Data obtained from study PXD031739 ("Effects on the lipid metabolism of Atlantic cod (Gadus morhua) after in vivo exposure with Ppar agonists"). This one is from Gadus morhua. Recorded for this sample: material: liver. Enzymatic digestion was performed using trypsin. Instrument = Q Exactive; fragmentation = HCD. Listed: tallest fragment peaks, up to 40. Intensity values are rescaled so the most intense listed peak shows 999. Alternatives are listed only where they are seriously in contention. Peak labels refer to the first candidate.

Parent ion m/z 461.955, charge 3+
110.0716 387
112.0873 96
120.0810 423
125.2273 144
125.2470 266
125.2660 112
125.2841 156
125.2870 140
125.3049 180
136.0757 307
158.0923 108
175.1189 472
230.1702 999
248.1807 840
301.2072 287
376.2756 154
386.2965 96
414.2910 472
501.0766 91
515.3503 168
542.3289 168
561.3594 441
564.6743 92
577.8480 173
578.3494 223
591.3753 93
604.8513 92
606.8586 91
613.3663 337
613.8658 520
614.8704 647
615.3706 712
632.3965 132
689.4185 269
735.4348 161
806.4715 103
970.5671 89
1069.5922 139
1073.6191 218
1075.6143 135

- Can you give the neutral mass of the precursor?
  1382.843 Da, obtained as 3 × (m/z − 1.00728).

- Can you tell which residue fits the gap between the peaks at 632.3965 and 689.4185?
  The gap is 57.0220, which matches glycine (G), residue mass 57.0215.

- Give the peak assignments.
  y1 (175.1189) | y6 (970.5671) | y7(2+) (542.3289) | b1 (301.2072) | b2 (414.2910) | b3 (561.3594) | b4 (632.3965) | b5 (689.4185) | y1-NH3 (158.0923) | y2-NH3 (515.3503) | y4-NH3 (735.4348) | y5-NH3 (806.4715) | a2 (386.2965) | int(GYK[+229.1629]) (578.3494) | imm(R-NH3) (112.0873) | imm(F) (120.0810) | imm(Y) (136.0757) | whole tag (230.1702)

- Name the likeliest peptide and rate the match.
  [+229.1629]-AIFAGYK[+229.1629]R
ID confidence: very high, 99%